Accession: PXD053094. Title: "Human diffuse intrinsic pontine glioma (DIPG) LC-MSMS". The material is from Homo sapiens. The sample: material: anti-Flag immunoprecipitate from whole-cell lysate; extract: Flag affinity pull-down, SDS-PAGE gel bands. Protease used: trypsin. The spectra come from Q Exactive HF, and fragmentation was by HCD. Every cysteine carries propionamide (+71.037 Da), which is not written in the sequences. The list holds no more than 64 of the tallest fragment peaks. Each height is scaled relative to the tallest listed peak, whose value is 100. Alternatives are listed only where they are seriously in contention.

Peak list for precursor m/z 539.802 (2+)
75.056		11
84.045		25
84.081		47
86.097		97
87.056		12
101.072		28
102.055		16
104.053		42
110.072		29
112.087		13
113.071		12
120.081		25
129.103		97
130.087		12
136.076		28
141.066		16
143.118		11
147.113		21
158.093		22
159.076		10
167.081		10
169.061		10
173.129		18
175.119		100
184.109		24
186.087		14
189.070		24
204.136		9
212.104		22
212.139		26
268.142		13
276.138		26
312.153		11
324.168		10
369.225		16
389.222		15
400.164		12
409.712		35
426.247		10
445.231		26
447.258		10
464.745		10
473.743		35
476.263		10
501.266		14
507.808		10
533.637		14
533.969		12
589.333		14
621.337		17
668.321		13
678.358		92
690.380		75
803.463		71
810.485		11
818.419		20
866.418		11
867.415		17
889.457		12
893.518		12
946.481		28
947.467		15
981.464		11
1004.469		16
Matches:
- M[+15.9949]KLTDSVLR [near certain]
Modified residues: oxidation on M1
Elemental formula: C45H83N13O15S
Calculated monoisotopic mass: 1077.5852 Da
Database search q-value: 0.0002
Source protein: WD repeat-containing protein 82 (WDR82, Q6UXN9)
Taxon: Homo sapiens
Neutral mass: 1077.589 Da
Ion assignments:
175.119,y1
86.097,imm(L/I)
690.380,y6
803.463,y7
84.081,imm(K-NH3)
104.053,imm(M)
212.139,b2-CH4SO
276.138,b2
158.093,y1-NH3
389.222,b3
589.333,y5
112.087,imm(R-NH3)